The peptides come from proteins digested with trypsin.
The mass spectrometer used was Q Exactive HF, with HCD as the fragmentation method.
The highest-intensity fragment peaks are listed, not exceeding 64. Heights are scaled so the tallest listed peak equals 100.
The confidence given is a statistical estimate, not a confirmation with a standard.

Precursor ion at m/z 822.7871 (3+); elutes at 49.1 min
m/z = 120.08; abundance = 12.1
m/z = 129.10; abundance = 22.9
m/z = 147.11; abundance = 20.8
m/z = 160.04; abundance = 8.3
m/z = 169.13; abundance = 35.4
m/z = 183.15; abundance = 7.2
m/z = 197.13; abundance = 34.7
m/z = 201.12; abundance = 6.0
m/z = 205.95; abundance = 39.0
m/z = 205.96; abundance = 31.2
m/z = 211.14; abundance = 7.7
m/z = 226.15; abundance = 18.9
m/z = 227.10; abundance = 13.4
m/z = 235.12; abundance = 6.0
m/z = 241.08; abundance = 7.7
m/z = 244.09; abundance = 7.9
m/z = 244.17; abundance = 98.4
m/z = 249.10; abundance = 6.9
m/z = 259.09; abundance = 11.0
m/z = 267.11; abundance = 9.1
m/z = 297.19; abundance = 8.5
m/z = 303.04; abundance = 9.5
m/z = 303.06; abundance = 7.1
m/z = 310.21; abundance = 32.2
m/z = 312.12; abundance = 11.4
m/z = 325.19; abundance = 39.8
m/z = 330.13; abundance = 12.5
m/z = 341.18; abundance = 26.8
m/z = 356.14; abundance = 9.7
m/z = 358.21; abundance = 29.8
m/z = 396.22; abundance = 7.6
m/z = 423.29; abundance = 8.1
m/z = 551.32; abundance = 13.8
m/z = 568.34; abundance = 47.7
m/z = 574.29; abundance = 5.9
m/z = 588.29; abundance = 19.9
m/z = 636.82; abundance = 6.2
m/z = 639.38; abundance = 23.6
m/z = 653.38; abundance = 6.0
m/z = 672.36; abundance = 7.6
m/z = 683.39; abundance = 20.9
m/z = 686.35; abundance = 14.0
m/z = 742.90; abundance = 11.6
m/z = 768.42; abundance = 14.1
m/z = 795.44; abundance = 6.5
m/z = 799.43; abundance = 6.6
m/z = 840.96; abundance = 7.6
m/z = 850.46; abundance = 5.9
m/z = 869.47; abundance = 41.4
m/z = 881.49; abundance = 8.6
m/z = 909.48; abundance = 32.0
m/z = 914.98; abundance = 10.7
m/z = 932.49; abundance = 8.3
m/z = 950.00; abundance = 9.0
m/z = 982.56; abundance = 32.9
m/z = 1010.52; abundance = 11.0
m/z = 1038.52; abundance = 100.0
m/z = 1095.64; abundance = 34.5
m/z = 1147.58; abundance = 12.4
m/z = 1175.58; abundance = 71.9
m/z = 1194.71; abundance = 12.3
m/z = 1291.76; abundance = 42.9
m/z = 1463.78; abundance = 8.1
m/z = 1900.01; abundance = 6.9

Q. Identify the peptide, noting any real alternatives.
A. NELRVAPEEHPVLLTEAPLNPK
ID confidence: 99%

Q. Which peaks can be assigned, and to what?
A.
1038.52,b9
244.17,y2
1175.58,b10
568.34,y5
1291.76,y12
869.47,y8
325.19,internal PLN
169.13,internal PV-CO
197.13,internal PV
1095.64,y10
982.56,y9
310.21,internal PVL
909.48,b8
358.21,y3
341.18,y3-NH3
639.38,y6
129.10,y1-H2O
683.39,b6
147.11,y1
588.29,b10++
226.15,y2-H2O
768.42,y7
686.35,b12++
551.32,y5-NH3
227.10,internal PE
1147.58,a10
1194.71,y11
742.90,b13++
259.09,internal EE
1010.52,a9
356.14,internal PEE
267.11,internal EH
950.00,b17++
881.49,a8
423.29,internal PVLL
244.09,b2
241.08,internal EE-H2O
211.14,internal PL
840.96,b15-H2O++
396.22,internal APLN
183.15,internal PL-CO
249.10,internal EH-H2O
799.43,b14++
636.82,b11++
235.12,internal HP
653.38,internal PVLLTE

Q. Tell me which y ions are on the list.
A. y1, y2, y3, y5, y6, y7, y8, y9, y10, y11 and y12.

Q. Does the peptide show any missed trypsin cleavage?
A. The sequence shows 1: after R4.